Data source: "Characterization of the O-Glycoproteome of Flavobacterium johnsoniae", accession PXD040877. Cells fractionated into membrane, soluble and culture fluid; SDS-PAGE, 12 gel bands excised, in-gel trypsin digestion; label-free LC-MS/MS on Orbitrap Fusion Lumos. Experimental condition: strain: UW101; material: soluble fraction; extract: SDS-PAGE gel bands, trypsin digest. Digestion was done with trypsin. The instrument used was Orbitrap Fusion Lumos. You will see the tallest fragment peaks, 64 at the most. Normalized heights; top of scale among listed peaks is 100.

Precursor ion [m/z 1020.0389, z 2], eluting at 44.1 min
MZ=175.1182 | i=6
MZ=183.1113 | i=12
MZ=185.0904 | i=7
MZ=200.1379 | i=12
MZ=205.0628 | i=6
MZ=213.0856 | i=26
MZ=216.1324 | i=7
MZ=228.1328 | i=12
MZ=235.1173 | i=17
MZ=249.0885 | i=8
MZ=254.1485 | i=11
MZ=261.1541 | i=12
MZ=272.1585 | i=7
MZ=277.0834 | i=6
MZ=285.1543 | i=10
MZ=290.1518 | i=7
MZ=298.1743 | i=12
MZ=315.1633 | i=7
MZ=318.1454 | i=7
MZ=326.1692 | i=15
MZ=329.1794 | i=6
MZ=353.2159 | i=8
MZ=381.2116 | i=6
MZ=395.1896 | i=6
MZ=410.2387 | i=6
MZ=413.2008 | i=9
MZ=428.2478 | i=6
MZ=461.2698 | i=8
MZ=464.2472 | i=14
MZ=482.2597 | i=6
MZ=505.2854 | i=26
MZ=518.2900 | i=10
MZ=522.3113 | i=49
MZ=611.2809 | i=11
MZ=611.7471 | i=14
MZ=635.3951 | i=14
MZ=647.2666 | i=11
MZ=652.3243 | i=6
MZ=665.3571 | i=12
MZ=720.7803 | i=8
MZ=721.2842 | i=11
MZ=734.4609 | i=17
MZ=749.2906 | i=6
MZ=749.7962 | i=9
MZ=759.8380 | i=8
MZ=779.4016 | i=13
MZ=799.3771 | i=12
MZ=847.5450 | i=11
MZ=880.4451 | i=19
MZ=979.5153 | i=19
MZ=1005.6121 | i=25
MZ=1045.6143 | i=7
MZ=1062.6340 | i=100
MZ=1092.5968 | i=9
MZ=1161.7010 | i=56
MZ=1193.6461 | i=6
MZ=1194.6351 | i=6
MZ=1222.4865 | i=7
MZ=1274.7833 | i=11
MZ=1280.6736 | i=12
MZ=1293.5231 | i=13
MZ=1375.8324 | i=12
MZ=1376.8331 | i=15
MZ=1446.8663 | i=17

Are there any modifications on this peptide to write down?
Yes. Modification(s): oxidation on M6.

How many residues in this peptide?
It contains 19 residues.

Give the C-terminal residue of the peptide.
K = lysine.

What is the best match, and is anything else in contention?
QVGLTM(ox)LSTIVTNFGSLNK - 99%

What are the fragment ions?
979.52 y9, 880.45 y8, 779.40 y7, 665.36 y6, 261.15 y2, 1280.67 y12, 228.13 b2, 200.14 a2, 518.29 y5, 285.15 b3, 1092.60 y10, 461.27 y4, 482.26 b5-NH3, 1193.65 y11, 381.21 b4-NH3

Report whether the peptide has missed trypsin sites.
No, none.

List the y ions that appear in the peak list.
y2, y4, y5, y6, y7, y8, y9, y10, y11 and y12.

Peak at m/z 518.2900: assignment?
m/z 518.2900 represents y5, namely the last 5 residues (GSLNK), charge 1+.

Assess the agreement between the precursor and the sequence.
The calculated m/z comes out at 1020.0457, for an error of -6.7 ppm.